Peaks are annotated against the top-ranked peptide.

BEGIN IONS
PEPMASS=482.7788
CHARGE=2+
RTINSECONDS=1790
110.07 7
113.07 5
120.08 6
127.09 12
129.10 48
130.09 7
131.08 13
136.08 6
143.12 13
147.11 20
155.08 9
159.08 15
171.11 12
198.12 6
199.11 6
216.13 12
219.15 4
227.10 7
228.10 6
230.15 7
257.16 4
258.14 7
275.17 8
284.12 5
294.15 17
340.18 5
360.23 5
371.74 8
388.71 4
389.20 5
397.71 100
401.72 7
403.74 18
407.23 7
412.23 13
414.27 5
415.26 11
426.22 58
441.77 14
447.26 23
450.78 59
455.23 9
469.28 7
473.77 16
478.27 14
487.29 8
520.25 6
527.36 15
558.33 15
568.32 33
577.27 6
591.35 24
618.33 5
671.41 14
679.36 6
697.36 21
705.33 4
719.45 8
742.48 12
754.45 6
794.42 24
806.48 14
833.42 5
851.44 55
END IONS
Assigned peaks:
mz,ion
147.11,y1+ +K
294.15,y2+ +M[Oxidation]
407.23,y3+ +I
478.27,y4+ +A
591.35,y5+ +L
719.45,y6+ +K
360.23,y6++
806.48,y7+ +S
403.74,y7++
447.26,y8++ +S
159.08,b2+ +AS
487.29,b5+ +SKL
558.33,b6+ +A
671.41,b7+ +I
129.10,y1-H2O+
130.09,y1-NH3+
230.15,y2-CH4SO+
414.27,y4-CH4SO+
527.36,y5-CH4SO+
742.48,y7-CH4SO+
371.74,y7-CH4SO++
415.26,y8-CH4SO++
228.10,b3-H2O+
469.28,b5-H2O+
754.45,b8-CH4SO+
131.08,a2+
450.78,prec-CH4SO++
473.77,prec-H2O++
Ranked matches: {"ASSKLAIM[Oxidation]K": "99%"}
PTMs: oxidation on M8; Chemical formula: C41H77N11O13S; Calculated monoisotopic mass: 963.5423 Da; Intensity explained: 45%; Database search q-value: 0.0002; From protein: Replication factor C subunit 1 (RFC1, P35251); Measured neutral mass: 963.543 Da

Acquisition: Taxonomy: Homo sapiens. HLA-I immunoprecipitation from isolated hepatocytes; peptides eluted with 0.15% TFA, 10 kDa filtered, C18/HLB desalted; nanoLC (50 cm C18, 2 h gradient) on Orbitrap Fusion Lumos, positive mode, DDA with HCD fragmentation. Recorded for this sample: extract: HLA-I bound peptides (immunoprecipitation). These are peptides measured without any protease digest. Acquisition: HCD on Orbitrap Fusion Lumos.